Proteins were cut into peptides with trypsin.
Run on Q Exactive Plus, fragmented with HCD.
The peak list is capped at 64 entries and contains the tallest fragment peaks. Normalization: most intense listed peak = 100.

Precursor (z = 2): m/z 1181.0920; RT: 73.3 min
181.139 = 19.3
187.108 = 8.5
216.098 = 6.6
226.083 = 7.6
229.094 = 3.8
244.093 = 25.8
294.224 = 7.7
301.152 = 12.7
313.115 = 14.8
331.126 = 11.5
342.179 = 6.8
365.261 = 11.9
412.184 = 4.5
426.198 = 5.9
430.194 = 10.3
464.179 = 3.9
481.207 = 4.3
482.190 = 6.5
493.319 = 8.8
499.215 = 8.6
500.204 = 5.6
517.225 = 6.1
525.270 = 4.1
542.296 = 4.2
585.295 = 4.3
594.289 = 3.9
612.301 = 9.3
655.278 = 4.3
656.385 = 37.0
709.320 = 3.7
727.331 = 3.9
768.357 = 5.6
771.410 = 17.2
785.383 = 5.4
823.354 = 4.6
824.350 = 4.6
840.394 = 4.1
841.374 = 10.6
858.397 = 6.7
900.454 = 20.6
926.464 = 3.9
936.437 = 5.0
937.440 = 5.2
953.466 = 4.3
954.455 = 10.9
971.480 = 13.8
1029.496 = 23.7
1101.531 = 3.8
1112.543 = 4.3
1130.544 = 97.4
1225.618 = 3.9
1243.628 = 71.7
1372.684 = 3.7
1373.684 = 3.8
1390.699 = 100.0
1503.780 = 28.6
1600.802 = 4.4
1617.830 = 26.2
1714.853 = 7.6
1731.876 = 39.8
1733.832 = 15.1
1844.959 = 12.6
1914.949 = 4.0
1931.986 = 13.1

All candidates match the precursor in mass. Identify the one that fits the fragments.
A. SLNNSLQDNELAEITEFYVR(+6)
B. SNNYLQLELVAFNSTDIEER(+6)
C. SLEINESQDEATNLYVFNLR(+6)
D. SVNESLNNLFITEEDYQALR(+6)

The answer is SVNESLNNLFITEEDYQALR(+6), option D. Matches (b and y ions) = 1 for A, 2 for B, 2 for C and 22 for D.

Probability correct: 0.99
Peak identities: 181.139 [y1]; 187.108 [b2]; 216.098 [int. NE-CO]; 226.083 [int. NE-H2O]; 229.094 [int. NN]; 244.093 [int. NE]; 294.224 [y2]; 301.152 [b3]; 313.115 [int. NES-H2O]; 331.126 [int. NES]; 342.179 [int. LNN]; 365.261 [y3]; 412.184 [b4-H2O]; 430.194 [b4]; 493.319 [y4]; 499.215 [b5-H2O]; 500.204 [b5-NH3]; 517.225 [b5]; 612.301 [b6-H2O]; 656.385 [y5]; 727.331 [b7-NH3]; 771.410 [y6]; 840.394 [b8-H2O]; 841.374 [b8-NH3]; 858.397 [b8]; 900.454 [y7]; 953.466 [b9-H2O]; 954.455 [b9-NH3]; 971.480 [b9]; 1029.496 [y8]; 1101.531 [b10-NH3]; 1112.543 [y9-H2O]; 1130.544 [y9]; 1225.618 [y10-H2O]; 1243.628 [y10]; 1372.684 [y11-H2O]; 1373.684 [y11-H2O isotope]; 1390.699 [y11]; 1503.780 [y12]; 1600.802 [y13-NH3]; 1617.830 [y13]; 1714.853 [y14-NH3]; 1731.876 [y14]; 1844.959 [y15]; 1914.949 [y16-NH3]; 1931.986 [y16]